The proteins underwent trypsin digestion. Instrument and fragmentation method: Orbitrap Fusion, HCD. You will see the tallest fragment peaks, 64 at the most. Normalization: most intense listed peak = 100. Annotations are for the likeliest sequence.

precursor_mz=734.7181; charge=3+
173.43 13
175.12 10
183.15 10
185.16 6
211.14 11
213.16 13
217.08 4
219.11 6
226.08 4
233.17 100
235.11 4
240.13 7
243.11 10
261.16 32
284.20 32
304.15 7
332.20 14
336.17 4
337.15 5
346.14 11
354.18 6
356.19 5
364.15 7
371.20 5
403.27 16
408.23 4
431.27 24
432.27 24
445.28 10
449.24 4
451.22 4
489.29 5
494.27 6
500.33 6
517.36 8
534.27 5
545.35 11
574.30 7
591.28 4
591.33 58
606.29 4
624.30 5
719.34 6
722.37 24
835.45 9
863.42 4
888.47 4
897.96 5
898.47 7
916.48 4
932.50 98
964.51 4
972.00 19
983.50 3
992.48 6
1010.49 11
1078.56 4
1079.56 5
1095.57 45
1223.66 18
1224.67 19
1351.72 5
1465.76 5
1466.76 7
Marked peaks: 175.12 y(1), 217.08 internal-SE, 233.17 a(2), 235.11 internal-FS, 243.11 internal-NQ, 261.16 b(2), 346.14 internal-FSE-H2O, 356.19 internal-INQ, 364.15 internal-FSE, 371.20 internal-NQK, 408.23 b(3), 494.27 y(4), 574.30 y(5)-NH3, 591.33 y(5), 606.29 b(5)-H2O, 624.30 b(5), 722.37 y(6), 835.45 y(7), 897.96 y(15)++, 898.47 y(15)++ M+1, 1095.57 y(9), 1223.66 y(10), 1224.67 y(10) M+1, 1351.72 y(11), 1465.76 y(12), 1466.76 y(12) M+1
Assignment: FIFSEINQKFP[Oxidation]IMPFTAR, 0.65; FIFSEINQKFPIM[Oxidation]PFTAR, 0.35
Precursor neutral mass: 2201.132 Da